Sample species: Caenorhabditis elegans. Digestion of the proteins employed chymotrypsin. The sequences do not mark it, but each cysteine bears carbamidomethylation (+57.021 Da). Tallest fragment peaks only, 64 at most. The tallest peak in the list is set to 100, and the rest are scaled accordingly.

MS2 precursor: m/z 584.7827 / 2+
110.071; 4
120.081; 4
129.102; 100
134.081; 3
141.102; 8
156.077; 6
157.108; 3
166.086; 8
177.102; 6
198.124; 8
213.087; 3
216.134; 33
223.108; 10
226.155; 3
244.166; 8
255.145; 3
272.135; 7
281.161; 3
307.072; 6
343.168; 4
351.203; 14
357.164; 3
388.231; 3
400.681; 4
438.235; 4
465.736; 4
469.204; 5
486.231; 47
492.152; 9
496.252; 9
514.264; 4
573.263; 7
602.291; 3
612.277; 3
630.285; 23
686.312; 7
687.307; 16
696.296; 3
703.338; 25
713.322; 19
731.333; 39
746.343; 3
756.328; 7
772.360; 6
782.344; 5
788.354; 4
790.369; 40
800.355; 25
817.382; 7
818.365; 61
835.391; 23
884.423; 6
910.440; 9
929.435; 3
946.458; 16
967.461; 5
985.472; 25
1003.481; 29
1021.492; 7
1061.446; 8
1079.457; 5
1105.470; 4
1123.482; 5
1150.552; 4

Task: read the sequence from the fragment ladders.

The neutral mass is 1167.551 Da for the 2+ precursor at m/z 584.7827.

The y series is read from the C-terminus and starts from water plus a proton (19.018):
y1 166.086: +147.068 = F
y2 223.108: +57.022 = G
y3 351.203: +128.095 = K
y4 438.235: +87.032 = S
From: last y ion; to: whole peptide (MH+); difference: 730.32 = an open gap

b series from the N-terminal end, starting value H+ (1.007):
b2 272.135: +271.128 = maybe D + R; order not shown
b4 486.231: +214.096 = maybe D + V; order not shown
b5 573.263: +87.032 = S
b6 630.285: +57.022 = G
b7 731.333: +101.048 = T
b8 818.365: +87.032 = S
b9 946.458: +128.093 = K
b10 1003.481: +57.023 = G
MH+ - H2O - last b ion: 147.07 = F

Reading, N- to C-terminus: {271.128}{214.096}SGTSKGF (unresolved stretches are given as masses).

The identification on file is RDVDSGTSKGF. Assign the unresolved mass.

The gap of 271.128 is RD, calculated 271.128.
The gap of 214.096 is VD, calculated 214.095.
Total: 1167.552 Da calculated, 1167.551 Da from the precursor.

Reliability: near certain
Peak identities: [(166.09, "y1"), (223.11, "y2"), (351.20, "y3"), (438.24, "y4"), (272.14, "b2"), (486.23, "b4"), (573.26, "b5"), (630.29, "b6"), (731.33, "b7"), (818.37, "b8"), (946.46, "b9"), (1003.48, "b10"), (469.20, "b4-NH3"), (612.28, "b6-H2O"), (713.32, "b7-H2O"), (357.16, "b7-H2O^2+"), (800.36, "b8-H2O"), (400.68, "b8-H2O^2+"), (929.44, "b9-NH3"), (985.47, "b10-H2O"), (602.29, "a6"), (703.34, "a7"), (790.37, "a8"), (198.12, "internal SK-H2O"), (216.13, "internal SK"), (120.08, "F immonium")]